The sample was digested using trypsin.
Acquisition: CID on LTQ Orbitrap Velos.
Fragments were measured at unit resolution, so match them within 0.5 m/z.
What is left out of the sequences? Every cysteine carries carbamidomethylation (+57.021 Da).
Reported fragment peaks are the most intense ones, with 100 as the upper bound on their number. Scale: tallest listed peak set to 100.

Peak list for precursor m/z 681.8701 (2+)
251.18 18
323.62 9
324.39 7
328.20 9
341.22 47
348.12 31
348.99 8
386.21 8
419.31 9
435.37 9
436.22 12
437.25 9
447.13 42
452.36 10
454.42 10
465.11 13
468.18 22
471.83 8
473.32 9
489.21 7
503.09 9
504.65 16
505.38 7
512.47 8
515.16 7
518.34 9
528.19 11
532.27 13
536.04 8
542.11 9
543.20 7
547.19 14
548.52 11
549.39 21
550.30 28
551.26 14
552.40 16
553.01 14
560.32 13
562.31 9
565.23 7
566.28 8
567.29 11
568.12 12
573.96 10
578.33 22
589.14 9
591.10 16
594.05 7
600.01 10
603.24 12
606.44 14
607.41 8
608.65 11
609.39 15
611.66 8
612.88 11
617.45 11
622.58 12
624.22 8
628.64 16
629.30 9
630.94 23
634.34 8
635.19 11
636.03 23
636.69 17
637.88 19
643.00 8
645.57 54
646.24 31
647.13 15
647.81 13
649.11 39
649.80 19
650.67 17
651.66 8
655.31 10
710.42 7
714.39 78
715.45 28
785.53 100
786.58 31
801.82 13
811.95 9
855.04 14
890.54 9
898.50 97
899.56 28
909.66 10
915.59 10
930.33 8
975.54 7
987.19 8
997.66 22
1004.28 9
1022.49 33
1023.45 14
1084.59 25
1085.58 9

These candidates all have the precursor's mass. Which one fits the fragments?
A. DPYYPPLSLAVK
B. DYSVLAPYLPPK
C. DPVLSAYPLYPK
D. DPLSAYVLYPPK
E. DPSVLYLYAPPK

Candidate B: DYSVLAPYLPPK.

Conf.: 99%
Fragment assignments: [(785.53, "y7"), (898.50, "y8"), (714.39, "y6"), (341.22, "y3"), (447.13, "b4-18"), (1022.49, "b9"), (786.58, "y7 iso1"), (348.12, "b3-18"), (899.56, "y8 iso1"), (550.30, "a5"), (715.45, "y6 iso1"), (1084.59, "y10"), (578.33, "b5"), (997.66, "y9"), (251.18, "a2"), (1023.45, "b9 iso1"), (465.11, "b4"), (560.32, "b5-18"), (617.45, "y5"), (454.42, "y4"), (1085.58, "y10 iso1"), (624.22, "y11^2")]